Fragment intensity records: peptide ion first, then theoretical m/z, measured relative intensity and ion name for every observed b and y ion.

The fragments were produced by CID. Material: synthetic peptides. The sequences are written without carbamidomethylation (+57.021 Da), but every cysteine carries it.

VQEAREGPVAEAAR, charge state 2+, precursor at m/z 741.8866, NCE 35
563.802[100] "y(11)^2"
770.416[50] "y(8)"
1166.580[32] "b(11)"
713.394[31] "y(7)"
899.458[28] "y(9)"
317.193[21] "y(3)"
1308.654[16] "b(13)"
584.315[12] "b(5)"
966.500[11] "b(9)"
1037.537[10] "b(10)"
517.273[9] "y(5)"
628.323[7] "y(12)^2"
1237.617[7] "b(12)"
357.177[5] "b(3)"
446.236[4] "y(4)"
619.312[4] "b(12)^2"
228.134[3] "b(2)"
428.214[3] "b(4)"
519.272[3] "b(10)^2"
528.283[3] "y(10)^2"
583.794[3] "b(11)^2"
692.352[3] "y(13)^2"
654.831[2] "b(13)^2"
867.432[2] "b(8)"
246.156[1] "y(2)"
483.754[1] "b(9)^2"
616.341[1] "y(6)"

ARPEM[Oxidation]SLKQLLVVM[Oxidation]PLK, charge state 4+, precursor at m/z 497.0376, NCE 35
585.819[100] "b(10)^2"
642.361[76] "b(11)^2"
702.422[48] "y(6)"
603.353[37] "y(5)"
428.576[36] "b(11)^3"
691.895[27] "b(12)^2"
586.668[18] "y(15)^3"
351.715[16] "y(6)^2"
461.599[15] "b(12)^3"
529.277[11] "b(9)^2"
543.634[10] "b(14)^3"
302.180[8] "y(5)^2"
692.933[8] "y(12)^2"
504.285[7] "y(4)"
357.250[6] "y(3)"
390.882[5] "b(10)^3"
462.291[5] "y(12)^3"
741.429[4] "b(13)^2"
260.197[3] "y(2)"
613.679[3] "b(16)^3"
301.142[2] "b(5)^2"
353.187[2] "b(9)^3"
454.241[2] "b(4)"
465.247[2] "b(8)^2"
554.317[2] "y(14)^3"
601.276[2] "b(5)"
638.702[2] "y(16)^3"
801.392[2] "b(7)"
815.506[2] "y(7)"
228.146[1] "b(2)"
401.200[1] "b(7)^2"
408.257[1] "y(7)^2"
464.799[1] "y(8)^2"
592.875[1] "y(10)^2"
688.308[1] "b(6)"

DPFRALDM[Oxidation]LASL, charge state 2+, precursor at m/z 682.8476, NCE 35
617.300[100] "b(11)^2"
573.784[68] "b(10)^2"
1146.561[40] "b(10)"
538.266[23] "b(9)^2"
665.317[23] "y(6)"
1075.524[11] "b(9)"
700.378[10] "b(6)"
219.134[8] "y(2)"
962.440[8] "b(8)"
576.808[7] "y(10)^2"
625.334[7] "y(11)^2"
481.724[6] "b(8)^2"
516.257[6] "b(4)"
550.291[6] "y(5)"
587.294[5] "b(5)"
815.405[5] "b(7)"
290.171[2] "y(3)"
403.255[2] "y(4)"
849.439[2] "y(8)"

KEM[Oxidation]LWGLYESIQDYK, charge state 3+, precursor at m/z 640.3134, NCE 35
886.914[100] "b(14)^2"
753.378[32] "y(6)"
553.262[29] "y(4)"
583.781[29] "b(9)^2"
874.449[21] "b(7)"
882.420[21] "y(7)"
523.245[19] "y(8)^2"
519.260[17] "b(8)^2"
425.203[16] "y(3)"
627.297[13] "b(10)^2"
666.346[13] "y(5)"
683.839[13] "b(11)^2"
747.869[11] "b(12)^2"
437.728[9] "b(7)^2"
310.176[8] "y(2)"
805.382[8] "b(13)^2"
1045.484[8] "y(8)"
761.365[7] "b(6)"
1037.512[7] "b(8)"
518.264[6] "b(4)"
441.714[5] "y(7)^2"
608.298[5] "y(10)^2"
704.344[5] "b(5)"
701.338[4] "y(11)^2"
1166.555[3] "b(9)"
377.193[2] "y(6)^2"
579.787[2] "y(9)^2"
831.398[2] "y(13)^2"
895.919[2] "y(14)^2"
1253.587[2] "b(10)"
352.675[1] "b(5)^2"
405.180[1] "b(3)"
757.880[1] "y(12)^2"
1215.589[1] "y(10)"

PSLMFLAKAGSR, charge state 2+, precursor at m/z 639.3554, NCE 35
849.494[100] "y(8)"
589.342[77] "y(6)"
702.426[65] "y(7)"
390.210[45] "y(4)"
590.829[44] "y(11)^2"
518.305[43] "y(5)"
980.535[43] "y(9)"
547.313[41] "y(10)^2"
298.176[26] "b(3)"
429.217[20] "b(4)"
576.285[20] "b(5)"
689.369[20] "b(6)"
760.406[16] "b(7)"
888.501[16] "b(8)"
319.172[13] "y(3)"
490.771[11] "y(9)^2"
959.538[11] "b(9)"
1093.619[9] "y(10)"
425.251[5] "y(8)^2"
1180.651[5] "y(11)"
262.151[4] "y(2)"
1016.560[4] "b(10)"
1103.592[4] "b(11)"
185.092[2] "b(2)"
508.784[2] "b(10)^2"
552.299[2] "b(11)^2"
444.754[1] "b(8)^2"
480.273[1] "b(9)^2"

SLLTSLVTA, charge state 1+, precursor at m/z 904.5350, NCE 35
714.440[100] "b(7)"
815.487[85] "b(8)"
615.371[52] "b(6)"
591.335[19] "y(6)"
490.287[11] "y(5)"
704.419[9] "y(7)"
502.287[2] "b(5)"

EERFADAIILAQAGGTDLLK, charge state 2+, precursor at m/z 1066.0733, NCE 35
748.326[100] "b(6)"
1383.821[88] "y(14)"
1001.552[68] "y(19)^2"
932.447[57] "b(8)"
973.531[49] "y(10)"
1045.531[48] "b(9)"
1158.615[45] "b(10)"
1086.615[29] "y(11)"
902.494[28] "y(9)"
1199.699[28] "y(12)"
1229.652[28] "b(11)"
993.021[25] "b(19)^2"
703.398[22] "y(7)"
774.436[22] "y(8)"
936.479[22] "b(18)^2"
1357.711[22] "b(12)"
1758.866[20] "b(17)"
1428.748[17] "b(13)"
819.363[15] "b(7)"
373.281[12] "y(3)"
749.927[11] "y(15)^2"
879.936[9] "b(17)^2"
646.377[8] "y(6)"
1312.783[8] "y(13)"
1485.770[8] "b(14)"
488.308[6] "y(4)"
633.299[6] "b(5)"
714.878[6] "b(13)^2"
771.899[6] "b(15)^2"
822.423[6] "b(16)^2"
1871.950[6] "b(18)"
589.356[5] "y(5)"
615.330[5] "b(11)^2"
785.446[5] "y(16)^2"
858.980[5] "y(17)^2"
1498.848[5] "y(15)"
1985.034[5] "b(19)"
415.194[3] "b(3)"
562.262[3] "b(4)"
600.353[3] "y(12)^2"
679.359[3] "b(12)^2"
692.414[3] "y(14)^2"
743.388[3] "b(14)^2"
1542.791[3] "b(15)"
1643.839[3] "b(16)"
1716.953[3] "y(17)"
1873.054[3] "y(18)"
543.811[2] "y(11)^2"
579.811[2] "b(10)^2"
656.895[2] "y(13)^2"
1569.885[2] "y(16)"

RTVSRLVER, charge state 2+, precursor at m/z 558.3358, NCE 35
480.285[100] "y(8)^2"
941.553[49] "b(8)"
471.280[33] "b(8)^2"
175.119[26] "y(1)"
959.563[9] "y(8)"
516.314[7] "y(4)"
812.510[7] "b(7)"
444.257[5] "b(4)"

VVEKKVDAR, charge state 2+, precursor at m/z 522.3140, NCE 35
246.156[100] "y(2)"
798.472[100] "b(7)"
588.346[22] "y(5)"
460.251[11] "y(4)"
423.246[10] "y(7)^2"
716.441[10] "y(6)"
845.484[10] "y(7)"
472.780[9] "y(8)^2"
228.644[7] "b(4)^2"
584.377[7] "b(5)"
175.119[6] "y(1)"
199.144[5] "b(2)"
358.724[5] "y(6)^2"
361.183[4] "y(3)"
456.282[4] "b(4)"
683.445[4] "b(6)"
328.187[3] "b(3)"
869.509[2] "b(8)"

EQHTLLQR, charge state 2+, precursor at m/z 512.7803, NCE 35
384.230[100] "y(6)^2"
496.215[50] "b(4)"
767.452[50] "y(6)"
416.262[38] "y(3)"
448.259[38] "y(7)^2"
630.393[38] "y(5)"
529.346[25] "y(4)"

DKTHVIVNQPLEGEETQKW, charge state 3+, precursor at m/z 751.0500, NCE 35
1024.026[100] "b(18)^2"
687.872[66] "b(12)^2"
608.796[64] "y(10)^2"
959.979[60] "b(17)^2"
877.405[54] "y(7)"
518.283[38] "b(9)^2"
1216.584[38] "y(10)"
623.351[37] "b(11)^2"
1035.558[34] "b(9)"
1006.448[33] "y(8)"
729.847[27] "y(12)^2"
845.426[27] "b(15)^2"
694.388[22] "b(6)"
793.457[20] "b(7)"
691.341[17] "y(5)"
835.923[16] "y(14)^2"
581.304[15] "b(5)"
716.383[14] "b(13)^2"
895.950[14] "b(16)^2"
566.809[13] "b(10)^2"
562.298[12] "y(4)"
780.904[12] "b(14)^2"
779.381[11] "y(13)^2"
907.500[11] "b(8)"
672.825[10] "y(11)^2"
820.384[10] "y(6)"
1119.532[10] "y(9)"
333.192[9] "y(2)"
1004.510[8] "y(17)^2"
885.457[6] "y(15)^2"
397.232[4] "b(7)^2"
454.253[4] "b(8)^2"
461.251[4] "y(3)"
560.269[4] "y(9)^2"
953.987[4] "y(16)^2"
482.236[3] "b(4)"
347.698[2] "b(6)^2"
1245.695[2] "b(11)"
1344.643[2] "y(11)"
241.622[1] "b(4)^2"
244.129[1] "b(2)"
345.177[1] "b(3)"
346.174[1] "y(5)^2"
439.206[1] "y(7)^2"
1068.558[1] "y(18)^2"
1132.611[1] "b(10)"